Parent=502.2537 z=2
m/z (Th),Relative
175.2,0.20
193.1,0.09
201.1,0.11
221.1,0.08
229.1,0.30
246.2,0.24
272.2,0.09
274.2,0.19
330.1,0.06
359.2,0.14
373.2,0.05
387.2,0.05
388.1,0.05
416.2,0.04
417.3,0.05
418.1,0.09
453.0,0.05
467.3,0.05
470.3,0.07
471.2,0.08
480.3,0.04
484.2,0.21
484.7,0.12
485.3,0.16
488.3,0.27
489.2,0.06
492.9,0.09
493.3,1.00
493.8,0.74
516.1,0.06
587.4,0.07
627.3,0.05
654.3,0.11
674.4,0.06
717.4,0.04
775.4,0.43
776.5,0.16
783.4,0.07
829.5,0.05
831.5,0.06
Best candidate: VETSVESPR
Match confidence: 0.99
Theoretical neutral mass: 1002.4982 Da
Error: -5.3 ppm
Intensity explained: 55%
Bonds covered: 8 of 8
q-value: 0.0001
Protein: Uncharacterized protein (AB1Y20_001093, A0AB34JCY3)
Position in protein: 873-881
Organism: Prymnesium parvum
Precursor neutral mass: 1002.493 Da
Order taken from the database: none
Labelled peaks: y1 at 175.2 | a2 at 201.1 | b2 at 229.1 | y2 at 272.2 | b3 at 330.1 | y3 at 359.2 | b4 at 417.3 | y8++ at 453.0 | y4-H2O at 470.3 | y4-NH3 at 471.2 | y4 at 488.3 | y4 13C at 489.2 | precursor-H2O++ at 493.3 | y5 at 587.4 | b6-H2O at 627.3 | y6 at 674.4 | y7 at 775.4 | y7 13C at 776.5 | b8 at 829.5

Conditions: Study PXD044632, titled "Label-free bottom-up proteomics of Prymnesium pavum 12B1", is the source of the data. Species: Prymnesium parvum. The sample: strain: 12B1; material: lyophilized cell pellet; extract: tryptic peptides (urea/SDS lysate). Digestion: trypsin. These are CID spectra acquired on Orbitrap Fusion. The fragment scans are low resolution (about ±0.5 m/z).